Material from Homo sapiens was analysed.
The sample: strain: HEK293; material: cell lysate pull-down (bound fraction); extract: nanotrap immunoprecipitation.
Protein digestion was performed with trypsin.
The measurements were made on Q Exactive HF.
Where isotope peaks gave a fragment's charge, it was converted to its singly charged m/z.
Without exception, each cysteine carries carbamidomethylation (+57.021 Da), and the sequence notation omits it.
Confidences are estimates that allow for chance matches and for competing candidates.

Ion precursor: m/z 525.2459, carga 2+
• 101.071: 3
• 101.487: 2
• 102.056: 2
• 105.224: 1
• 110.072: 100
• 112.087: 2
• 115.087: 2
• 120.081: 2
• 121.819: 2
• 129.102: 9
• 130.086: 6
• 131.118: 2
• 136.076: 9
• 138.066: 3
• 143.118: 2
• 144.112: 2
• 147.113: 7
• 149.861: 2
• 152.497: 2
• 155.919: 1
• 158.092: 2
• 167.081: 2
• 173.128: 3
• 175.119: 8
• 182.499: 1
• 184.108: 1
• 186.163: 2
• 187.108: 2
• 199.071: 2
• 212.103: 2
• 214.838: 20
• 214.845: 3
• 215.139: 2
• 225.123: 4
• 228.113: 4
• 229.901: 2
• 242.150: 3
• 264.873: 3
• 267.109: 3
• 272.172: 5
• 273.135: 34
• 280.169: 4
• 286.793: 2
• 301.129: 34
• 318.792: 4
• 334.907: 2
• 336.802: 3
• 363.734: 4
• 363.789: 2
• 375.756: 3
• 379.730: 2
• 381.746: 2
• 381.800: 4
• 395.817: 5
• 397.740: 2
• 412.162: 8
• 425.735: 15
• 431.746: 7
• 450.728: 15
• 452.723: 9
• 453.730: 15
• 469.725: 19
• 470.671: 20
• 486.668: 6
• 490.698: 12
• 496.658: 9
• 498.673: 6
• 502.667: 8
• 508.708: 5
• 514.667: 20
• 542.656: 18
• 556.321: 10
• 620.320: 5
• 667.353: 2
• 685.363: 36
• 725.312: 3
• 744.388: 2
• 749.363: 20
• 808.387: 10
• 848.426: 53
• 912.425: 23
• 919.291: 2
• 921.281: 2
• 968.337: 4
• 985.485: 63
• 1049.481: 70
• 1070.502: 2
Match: HYEM[Oxidation]LANR
Probability: 98%
Modified residues: oxidation on M4
Calculated mass: 1048.4760 Da
Matched intensity: 50%
Bonds covered: 4 of 7
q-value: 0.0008
Taxon: Homo sapiens
Neutral mass: 1048.477 Da
Fragment assignments: {"immonium E": 102.056, "immonium H": 110.072, "immonium R-NH3": 112.087, "immonium Y": 136.076, "y1-NH3": 158.092, "y1": 175.119, "a2": 273.135, "b2": 301.129, "b3-H2O": 412.162, "y5-CH4SO": 556.321, "y5": 620.320, "y6-CH4SO": 685.363, "y6": 749.363, "y7-CH4SO": 848.426, "y7": 912.425, "parent": 1049.481}